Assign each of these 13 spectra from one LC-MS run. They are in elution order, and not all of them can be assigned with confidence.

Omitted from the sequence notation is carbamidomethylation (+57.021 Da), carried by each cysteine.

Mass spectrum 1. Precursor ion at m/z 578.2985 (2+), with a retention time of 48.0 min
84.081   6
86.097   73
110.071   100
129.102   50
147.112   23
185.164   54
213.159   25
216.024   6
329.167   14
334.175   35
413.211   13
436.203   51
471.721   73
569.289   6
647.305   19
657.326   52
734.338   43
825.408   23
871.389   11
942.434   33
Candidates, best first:
- VIAHSHFMGR picked at isotope +1 (confidence 85%)
- other (confidence 15%)
Protein's organism: Pseudomonas putida; Neutral mass: 1154.582 Da (M+1 peak)
Marked peaks:
647.305 → y5+
734.338 → y6+ +S
871.389 → y7+ +H
436.203 → y7++
942.434 → y8+ +A
471.721 → y8++
213.159 → b2+ +VI
185.164 → a2+
569.289 → prec-NH3++
86.097 → imm. L/I
110.071 → imm. H

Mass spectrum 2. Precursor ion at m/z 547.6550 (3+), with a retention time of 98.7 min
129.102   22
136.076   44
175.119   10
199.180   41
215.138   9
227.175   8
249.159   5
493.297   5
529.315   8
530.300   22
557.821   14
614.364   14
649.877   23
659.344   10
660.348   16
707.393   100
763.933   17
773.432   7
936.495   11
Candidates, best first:
- LLDAIEASKRPSLAR picked at isotope +1 (confidence 55%)
- LLDAIEASKRPALSR picked at isotope +1 (confidence 45%)
Neutral mass: 1639.943 Da (M+1 peak)
Marked peaks for the first candidate:
175.119 → y1+ +R
493.297 → y9++
557.821 → y10++ +E
614.364 → y11++ +I
649.877 → y12++ +A
707.393 → y13++ +D
763.933 → y14++ +L
227.175 → b2+ +LL
199.180 → a2+

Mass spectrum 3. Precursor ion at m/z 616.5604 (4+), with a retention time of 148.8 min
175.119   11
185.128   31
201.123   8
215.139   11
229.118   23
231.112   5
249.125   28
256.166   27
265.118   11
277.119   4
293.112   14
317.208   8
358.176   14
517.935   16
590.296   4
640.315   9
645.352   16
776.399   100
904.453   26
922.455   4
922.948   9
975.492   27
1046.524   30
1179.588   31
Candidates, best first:
- EFVEIYEPFKPQQSVEQAHR picked at isotope +2 (confidence 90%)
Protein's organism: Pseudomonas putida; Neutral mass: 2462.212 Da (M+2 peak)
Marked peaks:
175.119 → y1+ +R
640.315 → y5+
1179.588 → y10+
590.296 → y10++
776.399 → y13++ +PFK
517.935 → y13+++
922.455 → y15++ +YE
277.119 → b2+ +EF
358.176 → b3-H2O+
249.125 → a2+
201.123 → internal VE-CO
229.118 → internal VE
265.118 → internal YE-CO
293.112 → internal YE

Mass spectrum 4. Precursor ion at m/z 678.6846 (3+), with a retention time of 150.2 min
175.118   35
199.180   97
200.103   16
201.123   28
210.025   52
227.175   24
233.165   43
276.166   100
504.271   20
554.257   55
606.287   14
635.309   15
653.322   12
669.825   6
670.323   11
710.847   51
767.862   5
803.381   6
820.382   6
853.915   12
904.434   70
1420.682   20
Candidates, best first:
- LLTTANPQ(deam)ADKDMQLFAR (confidence 50%)
- LLTTANPQADKDMQ(deam)LFAR (confidence 35%)
- other (confidence 15%)
Neutral mass: 2033.032 Da
Marked peaks for the first candidate:
175.118 → y1+ +R
1420.682 → y12+
710.847 → y12++
767.862 → y13++ +N
803.381 → y14++ +A
853.915 → y15++ +T
904.434 → y16++ +T
227.175 → b2+ +LL
653.322 → y11-H2O++
199.180 → a2+

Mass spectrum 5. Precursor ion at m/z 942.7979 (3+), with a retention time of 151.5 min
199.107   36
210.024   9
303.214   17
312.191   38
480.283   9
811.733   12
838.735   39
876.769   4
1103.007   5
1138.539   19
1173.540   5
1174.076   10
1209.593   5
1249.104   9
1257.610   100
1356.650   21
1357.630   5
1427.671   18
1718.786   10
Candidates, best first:
- TPLPAAANNGSIYQAGFEQNLYSDRK picked at isotope +1 (confidence 40%)
- TPLPAAANN(deam)GSIYQAGFEQNLYSDRK (confidence 35%)
- TPLPAAAN(deam)NGSIYQAGFEQNLYSDRK (confidence 10%)
- other (confidence 15%)
Protein's organism: Pseudomonas putida; Neutral mass: 2825.372 Da (M+1 peak)
Marked peaks for the first candidate:
303.214 → y2+ +RK
1356.650 → y11+
1427.671 → y12+ +A
1718.786 → y14+ +YQ
1173.540 → y21++
1257.610 → y23++ +PA
838.735 → y23+++
199.107 → b2+ +TP
312.191 → b3+ +L
480.283 → b5+ +PA
1249.104 → y23-NH3++

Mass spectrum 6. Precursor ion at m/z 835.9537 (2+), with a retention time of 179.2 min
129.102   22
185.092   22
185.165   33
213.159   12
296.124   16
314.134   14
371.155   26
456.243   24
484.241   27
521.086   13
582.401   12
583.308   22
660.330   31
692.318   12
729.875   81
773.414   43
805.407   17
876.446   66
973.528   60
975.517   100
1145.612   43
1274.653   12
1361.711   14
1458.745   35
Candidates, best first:
- VLPSEGIVALDN(-nh3)GIYK (confidence 70%)
- other (confidence 30%)
Neutral mass: 1669.893 Da
Marked peaks:
692.318 → y6+
805.407 → y7+ +L
876.446 → y8+ +A
975.517 → y9+ +V
1145.612 → y11+ +GI
1274.653 → y12+ +E
1458.745 → y14+ +PS
729.875 → y14++
213.159 → b2+ +VL
583.308 → b6+
1361.711 → b14+
129.102 → y1-H2O+
185.165 → a2+
185.092 → internal PS
296.124 → internal PSE-H2O
314.134 → internal PSE
371.155 → internal PSEG
484.241 → internal PSEGI

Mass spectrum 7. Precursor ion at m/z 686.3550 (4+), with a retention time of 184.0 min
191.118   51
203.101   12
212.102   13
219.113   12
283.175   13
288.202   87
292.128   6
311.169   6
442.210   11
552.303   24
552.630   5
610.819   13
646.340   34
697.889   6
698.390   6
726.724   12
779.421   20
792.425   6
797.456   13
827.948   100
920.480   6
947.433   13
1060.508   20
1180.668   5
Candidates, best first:
- TTPSSAPLDNTPYDVTEQVGHLLRK picked at isotope +3 (confidence 60%)
- other (confidence 40%)
Neutral mass: 2741.391 Da (M+3 peak)
Marked peaks:
1180.668 → y10+
697.889 → y12++ +DV
779.421 → y13++ +Y
827.948 → y14++ +P
552.303 → y14+++
610.819 → y22++++
203.101 → b2+ +TT
698.390 → y12++ isotope

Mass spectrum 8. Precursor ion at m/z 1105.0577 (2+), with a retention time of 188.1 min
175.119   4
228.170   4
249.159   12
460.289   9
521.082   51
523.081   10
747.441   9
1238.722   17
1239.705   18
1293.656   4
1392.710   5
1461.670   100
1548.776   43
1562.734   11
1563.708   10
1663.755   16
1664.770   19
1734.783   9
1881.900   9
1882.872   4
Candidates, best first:
- VKVFATTPTYFDYNWTVR picked at isotope +1 (confidence 90%)
Protein's organism: Pseudomonas putida; Neutral mass: 2208.101 Da (M+1 peak)
Marked peaks:
175.119 → y1+ +R
1461.670 → y11+
1562.734 → y12+ +T
1663.755 → y13+ +T
1734.783 → y14+ +A
1881.900 → y15+ +F
228.170 → b2+ +VK
747.441 → b7+
1664.770 → y13+ isotope

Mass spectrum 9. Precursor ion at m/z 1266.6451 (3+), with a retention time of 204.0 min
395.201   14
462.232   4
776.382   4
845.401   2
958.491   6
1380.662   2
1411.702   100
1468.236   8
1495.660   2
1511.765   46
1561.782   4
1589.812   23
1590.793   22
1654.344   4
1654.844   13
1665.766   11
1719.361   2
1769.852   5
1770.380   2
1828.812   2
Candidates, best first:
- IFTEEGVSIPVTVIEIEPN(deam)RVTQFKTEETDGYR (confidence 30%)
- IFTEEGVSIPVTVIEIEPNRVTQ(deam)FKTEETDGYR (confidence 15%)
- other (confidence 55%)
Neutral mass: 3796.913 Da
Marked peaks for the first candidate:
395.201 → y3+ +GYR
1411.702 → y24++
1468.236 → y25++ +I
1511.765 → y26++ +S
1589.812 → y28++ +GV
1654.344 → y29++ +E
776.382 → b7+
845.401 → b8-H2O+
958.491 → b9-H2O+
1654.844 → y29++ isotope

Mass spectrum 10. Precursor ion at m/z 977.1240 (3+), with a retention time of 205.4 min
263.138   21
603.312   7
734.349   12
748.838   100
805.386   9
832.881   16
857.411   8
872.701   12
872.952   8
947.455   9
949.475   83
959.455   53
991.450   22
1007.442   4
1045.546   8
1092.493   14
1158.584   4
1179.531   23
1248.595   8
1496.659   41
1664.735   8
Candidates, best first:
- YNGVEAM(ox)EILGAPAPGYSTGEAMAEVER picked at isotope +1 (confidence 75%)
- YN(deam)GVEAM(ox)EILGAPAPGYSTGEAMAEVER (confidence 15%)
Protein's organism: Pseudomonas putida; Neutral mass: 2928.350 Da (M+1 peak)
Marked peaks for the first candidate:
603.312 → y5+
734.349 → y6+ +M
805.386 → y7+ +A
991.450 → y9+ +GE
1092.493 → y10+ +T
1179.531 → y11+ +S
1496.659 → y14+ +PGY
748.838 → y14++
832.881 → y16++ +PA

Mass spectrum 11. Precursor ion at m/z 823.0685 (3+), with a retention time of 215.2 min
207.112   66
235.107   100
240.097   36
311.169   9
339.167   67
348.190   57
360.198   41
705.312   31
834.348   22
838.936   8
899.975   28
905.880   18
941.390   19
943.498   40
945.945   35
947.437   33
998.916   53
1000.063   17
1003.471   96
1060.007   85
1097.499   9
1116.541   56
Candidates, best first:
- AYLLDLQDRICSALETEDGGAR picked at isotope +1 (confidence 85%)
- other (confidence 15%)
Protein's organism: Pseudomonas putida; Neutral mass: 2466.184 Da (M+1 peak)
Marked peaks:
360.198 → y4+
705.312 → y7+ +TED
834.348 → y8+ +E
947.437 → y9+ +L
945.945 → y17++
1003.471 → y18++ +D
1060.007 → y19++ +L
1116.541 → y20++ +L
235.107 → b2+ +AY
348.190 → b3+ +L
207.112 → a2+

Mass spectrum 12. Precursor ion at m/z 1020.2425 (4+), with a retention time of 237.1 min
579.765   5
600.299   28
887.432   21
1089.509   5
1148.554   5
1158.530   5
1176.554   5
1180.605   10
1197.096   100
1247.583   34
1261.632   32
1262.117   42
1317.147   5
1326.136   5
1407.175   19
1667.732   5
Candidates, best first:
- VREMIEEMASAYQEPEQVISWYYKNDQQLNEVR picked at isotope +2 (confidence 40%)
- VREMIEEM(ox)ASAYQEPEQVIAWYYKNDQQLNEVR picked at isotope +2 (confidence 15%)
- other (confidence 45%)
Neutral mass: 4076.941 Da (M+2 peak)
Marked peaks for the first candidate:
887.432 → b7+
1089.509 → b9+ +MA
1176.554 → b10+ +S
1247.583 → b11+ +A
1667.732 → b14+ +YQE
1158.530 → b10-H2O+
579.765 → b10-H2O++
1148.554 → a10+

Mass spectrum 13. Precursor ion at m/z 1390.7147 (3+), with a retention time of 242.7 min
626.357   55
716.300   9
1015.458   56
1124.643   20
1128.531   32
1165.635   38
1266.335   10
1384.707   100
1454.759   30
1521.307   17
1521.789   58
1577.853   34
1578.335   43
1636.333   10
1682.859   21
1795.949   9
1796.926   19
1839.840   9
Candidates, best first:
- ATSDHGFAIDLPWELADGKLHVIEVTNDLGQSLPGSPIR picked at isotope +1 (confidence 60%)
- other (confidence 40%)
Neutral mass: 4169.122 Da (M+1 peak)
Marked peaks:
626.357 → y6+
1124.643 → y11+
1454.759 → y14+ +TND
1682.859 → y16+ +EV
1795.949 → y17+ +I
1165.635 → y22++
1521.307 → y28++
1577.853 → y29++ +L
716.300 → b7+
1015.458 → b10+ +AID
1128.531 → b11+ +L
1839.840 → b17+
1384.707 → prec-NH3+++

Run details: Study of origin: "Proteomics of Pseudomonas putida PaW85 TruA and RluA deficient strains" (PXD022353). The sample was sourced from Pseudomonas putida KT2440. Conditions of this sample: strain: PaW85 (KT2440 isogenic); material: whole cells; genotype: rluA deletion; medium: M9 glucose + casamino acids; time: mid-log phase. Proteins were subjected to digestion with trypsin. For these measurements the instrument was LTQ Orbitrap XL.